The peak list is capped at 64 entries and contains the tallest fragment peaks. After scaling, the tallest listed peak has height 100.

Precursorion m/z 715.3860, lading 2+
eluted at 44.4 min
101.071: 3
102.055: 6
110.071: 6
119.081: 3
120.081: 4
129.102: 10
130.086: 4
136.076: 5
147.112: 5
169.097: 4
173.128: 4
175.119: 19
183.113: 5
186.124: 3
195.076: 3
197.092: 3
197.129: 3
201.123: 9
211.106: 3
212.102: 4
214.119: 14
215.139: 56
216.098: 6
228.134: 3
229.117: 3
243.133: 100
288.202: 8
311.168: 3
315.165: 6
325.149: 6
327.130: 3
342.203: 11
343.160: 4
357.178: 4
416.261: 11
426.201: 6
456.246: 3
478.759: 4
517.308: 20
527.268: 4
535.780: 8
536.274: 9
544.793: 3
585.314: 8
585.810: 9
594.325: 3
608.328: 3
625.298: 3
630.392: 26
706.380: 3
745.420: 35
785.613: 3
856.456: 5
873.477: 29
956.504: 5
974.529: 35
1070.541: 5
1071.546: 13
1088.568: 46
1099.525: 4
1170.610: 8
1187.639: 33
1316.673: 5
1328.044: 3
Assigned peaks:
243.133	b2
215.139	a2
1088.568	y9
745.420	y6
974.529	y8
1187.639	y10
873.477	y7
630.392	y5
517.308	y4
175.119	y1
214.119	internal-VN
1071.546	y9-17
416.261	y3
342.203	b3
536.274	y9-17^2
585.810	y10-17^2
201.123	internal-EV-28
288.202	y2
1170.610	y10-17
585.314	y10-18^2
535.780	y9-18^2
315.165	internal-VNT
325.149	internal-EVN-18
102.055	E immonium
216.098	internal-NT
1316.673	y11
856.456	y7-17
343.160	internal-EVN
357.178	internal-QDL
478.759	y8-18^2
186.124	internal-VN-28
229.117	internal-EV
211.106	internal-EV-18
101.071	Q immonium
706.380	p-18^2
456.246	b4
594.325	y10^2
544.793	y9^2
Match: IEVNTQDLTQLR
Match confidence: 99%
Modified residues: none
Elemental formula: C60H104N18O22
Calculated monoisotopic mass: 1428.7573 Da
Error: +0.1 ppm
Cleavages seen: 11 of 11
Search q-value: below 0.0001
Measured neutral mass: 1428.757 Da
Order taken from the database: none

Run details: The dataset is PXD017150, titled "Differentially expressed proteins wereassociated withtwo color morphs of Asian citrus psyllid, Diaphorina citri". The sample under study is from Diaphorina citri. The peptides come from proteins digested with trypsin. Analysis was carried out on Q Exactive.